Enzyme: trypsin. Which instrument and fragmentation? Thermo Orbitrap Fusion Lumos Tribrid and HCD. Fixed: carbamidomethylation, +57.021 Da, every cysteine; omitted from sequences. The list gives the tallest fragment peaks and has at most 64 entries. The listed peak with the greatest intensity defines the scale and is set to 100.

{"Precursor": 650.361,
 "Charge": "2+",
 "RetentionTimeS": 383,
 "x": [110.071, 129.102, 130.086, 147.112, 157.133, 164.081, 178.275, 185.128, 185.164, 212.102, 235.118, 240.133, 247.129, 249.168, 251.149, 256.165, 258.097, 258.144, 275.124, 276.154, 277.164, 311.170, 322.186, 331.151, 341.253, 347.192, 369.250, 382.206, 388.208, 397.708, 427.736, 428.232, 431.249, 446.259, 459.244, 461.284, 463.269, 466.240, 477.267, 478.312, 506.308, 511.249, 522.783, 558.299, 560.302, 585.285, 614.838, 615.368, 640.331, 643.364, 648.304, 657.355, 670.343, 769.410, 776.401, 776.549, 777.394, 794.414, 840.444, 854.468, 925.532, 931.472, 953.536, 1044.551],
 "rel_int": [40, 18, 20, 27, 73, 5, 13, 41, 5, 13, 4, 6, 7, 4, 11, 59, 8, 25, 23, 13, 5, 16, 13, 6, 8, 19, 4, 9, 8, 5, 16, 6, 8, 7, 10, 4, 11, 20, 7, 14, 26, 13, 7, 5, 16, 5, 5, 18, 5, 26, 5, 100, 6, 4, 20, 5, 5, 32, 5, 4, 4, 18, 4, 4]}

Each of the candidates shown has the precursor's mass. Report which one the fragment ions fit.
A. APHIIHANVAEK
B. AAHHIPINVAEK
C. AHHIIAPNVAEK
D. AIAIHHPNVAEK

Choice D, AIAIHHPNVAEK. The number of matched b and y ions is 10 for A, 10 for B, 14 for C and 24 for D.

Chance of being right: 99%
Peak labels:
110.071	immonium H
129.102	y1-H2O
130.086	y1-NH3
147.112	y1
157.133	a2
185.128	b2
212.102	internal PN
235.118	internal HP
247.129	internal HH-CO
251.149	internal IH
256.165	b3
258.144	y2-H2O
275.124	internal HH
276.154	y2
311.170	internal PNV
322.186	b6²⁺
341.253	a4
347.192	y3
369.250	b4
382.206	internal PNVA
388.208	internal IHH
397.708	y7²⁺
427.736	b8²⁺
446.259	y4
459.244	internal AIHH
466.240	y8²⁺
477.267	b9²⁺
478.312	a5
506.308	b5
511.249	internal PNVAE
522.783	y9²⁺
558.299	y10²⁺
560.302	y5
614.838	y11²⁺
615.368	a6
640.331	y6-NH3
643.364	b6
657.355	y6
776.401	y7-H2O
777.394	y7-NH3
794.414	y7
854.468	b8
925.532	a9
931.472	y8
953.536	b9
1044.551	y9